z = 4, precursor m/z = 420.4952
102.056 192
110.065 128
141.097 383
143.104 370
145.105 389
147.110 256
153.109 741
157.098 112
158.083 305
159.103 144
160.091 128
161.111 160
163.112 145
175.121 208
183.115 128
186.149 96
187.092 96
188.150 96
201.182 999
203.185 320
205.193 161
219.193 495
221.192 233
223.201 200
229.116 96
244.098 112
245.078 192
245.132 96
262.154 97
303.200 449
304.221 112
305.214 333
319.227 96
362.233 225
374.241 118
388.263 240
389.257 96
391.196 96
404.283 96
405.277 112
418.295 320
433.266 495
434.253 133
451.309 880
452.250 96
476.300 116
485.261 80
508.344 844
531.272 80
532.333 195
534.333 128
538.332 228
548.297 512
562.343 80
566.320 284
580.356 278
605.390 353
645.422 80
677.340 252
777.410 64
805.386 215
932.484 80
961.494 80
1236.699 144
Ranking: {"(+304.21)-QDEQVGLPGK(+304.21)": "very high"}
Backbone bonds with an ion: 8 of 9
Protein: DNA topoisomerase 2-alpha (TOP2A, P11388)
Residues: 1187-1196
Organism: Homo sapiens
Measured neutral mass: 1677.952 Da
Residues whose order the peaks leave open: V5-G6
Explained peaks: 102.06 imm(E) | 303.20 y3 2+ | 305.21 tag ion | 405.28 a1 | 433.27 b1 | 451.31 y1 | 508.34 y2 | 531.27 b2-NH3 | 548.30 b2 | 605.39 y3 | 677.34 b3 | 805.39 b4 | 961.49 b6

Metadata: This sample is of Homo sapiens origin. The study examines how the proteome of the human lung adenocarcinoma cell line Calu-3 changes on SARS-CoV-2 infection. Infection was done with and without calpeptin, a cysteine protease inhibitor that acts on the viral protease Mpro and on host cathepsin L and calpain. Each sample was fractionated, apparently by cation exchange, and the fractions were analysed by LC-MS/MS. Conditions of this sample: strain: Calu-3; material: cells. Protease: trypsin. MS used: TripleTOF 5600.